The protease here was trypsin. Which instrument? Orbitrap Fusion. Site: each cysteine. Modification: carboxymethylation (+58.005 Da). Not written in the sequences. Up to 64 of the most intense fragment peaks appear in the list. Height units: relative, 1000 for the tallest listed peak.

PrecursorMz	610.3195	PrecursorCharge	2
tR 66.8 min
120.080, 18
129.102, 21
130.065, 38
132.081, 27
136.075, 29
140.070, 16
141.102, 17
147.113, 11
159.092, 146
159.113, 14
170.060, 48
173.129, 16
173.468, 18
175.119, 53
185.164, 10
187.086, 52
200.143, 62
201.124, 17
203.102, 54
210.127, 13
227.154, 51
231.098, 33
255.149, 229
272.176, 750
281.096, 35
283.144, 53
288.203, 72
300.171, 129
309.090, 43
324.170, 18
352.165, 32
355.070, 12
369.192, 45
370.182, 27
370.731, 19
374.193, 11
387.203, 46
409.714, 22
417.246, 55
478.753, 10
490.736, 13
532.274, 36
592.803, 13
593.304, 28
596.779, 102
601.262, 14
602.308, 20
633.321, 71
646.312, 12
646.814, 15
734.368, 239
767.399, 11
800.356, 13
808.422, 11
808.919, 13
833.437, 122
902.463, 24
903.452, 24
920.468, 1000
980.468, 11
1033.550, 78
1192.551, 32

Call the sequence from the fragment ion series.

Given a precursor m/z of 610.3195 and a charge of 2+, the neutral mass equals 1218.624 Da.

The y ions, taken from the C-terminus, build up from water plus a proton (19.018):
y1 175.119: +156.101 = R
y2 288.203: +113.084 = L/I
y3 417.246: +129.043 = E
y4 532.274: +115.028 = D
y5 633.321: +101.047 = T
y6 734.368: +101.047 = T
y7 833.437: +99.069 = V
y8 920.468: +87.031 = S
y9 1033.550: +113.082 = L/I
Mass difference, last y ion to MH+: 186.08 = W

b ladder as read from the N-terminus, with a proton (1.007) as the base:
b2 300.171: +299.164 = a gap, perhaps L/I + W
b3 387.203: +87.032 = S

The spectrum matches WISVTTDEIR, whose calculated mass is 1218.624 Da. The ladders do not distinguish L from I.

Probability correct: 99%
Peak labels:
imm W: 159.092
internal IS-CO: 173.129
y1: 175.119
internal IS: 201.124
internal TT: 203.102
a2: 272.176
y2: 288.203
b2: 300.171
b3-H2O: 369.192
b3: 387.203
y3: 417.246
y4: 532.274
y5: 633.321
y6: 734.368
y7: 833.437
y8-H2O: 902.463
y8: 920.468
y9: 1033.550